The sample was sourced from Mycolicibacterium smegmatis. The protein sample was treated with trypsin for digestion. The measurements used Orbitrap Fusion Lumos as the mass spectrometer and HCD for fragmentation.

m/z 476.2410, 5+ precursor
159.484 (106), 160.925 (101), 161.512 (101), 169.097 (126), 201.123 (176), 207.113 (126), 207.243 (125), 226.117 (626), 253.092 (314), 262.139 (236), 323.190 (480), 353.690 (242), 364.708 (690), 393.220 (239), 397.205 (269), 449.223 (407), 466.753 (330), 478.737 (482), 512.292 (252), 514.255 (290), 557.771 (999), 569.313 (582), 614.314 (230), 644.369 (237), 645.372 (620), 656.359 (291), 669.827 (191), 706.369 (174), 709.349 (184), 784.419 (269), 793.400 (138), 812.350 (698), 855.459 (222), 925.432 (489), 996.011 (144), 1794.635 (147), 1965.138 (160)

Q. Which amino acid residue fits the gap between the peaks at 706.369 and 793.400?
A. The separation is 87.031, consistent with serine (S) at residue mass 87.032.

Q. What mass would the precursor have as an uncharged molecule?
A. Subtract 1.00728 from the m/z and multiply the result by 5: 2376.169 Da.

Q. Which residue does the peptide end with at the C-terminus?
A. R, that is, arginine.

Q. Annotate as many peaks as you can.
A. {"y(4)": 512.292, "y(5)": 569.313, "y(6)": 706.369, "y(6)^2": 353.690, "y(7)": 793.400, "y(7)^2": 397.205, "y(8)^2": 478.737, "y(9)^2": 514.255, "y(10)^2": 557.771, "y(11)^2": 614.314, "b(2)": 201.123, "b(8)": 812.350, "b(9)": 925.432, "y(12)-NH3^2": 669.827, "PQ internal": 226.117}

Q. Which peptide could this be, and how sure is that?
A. LSSSHGENLPQISAYSHGHTVR
Confidence: high, 99%

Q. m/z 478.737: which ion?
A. That peak, m/z 478.737, is y(8)^2: the last 8 residues (YSHGHTVR), charge 2+.

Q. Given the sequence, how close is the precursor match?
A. Error in ppm: +4.8 (calculated m/z 476.2387).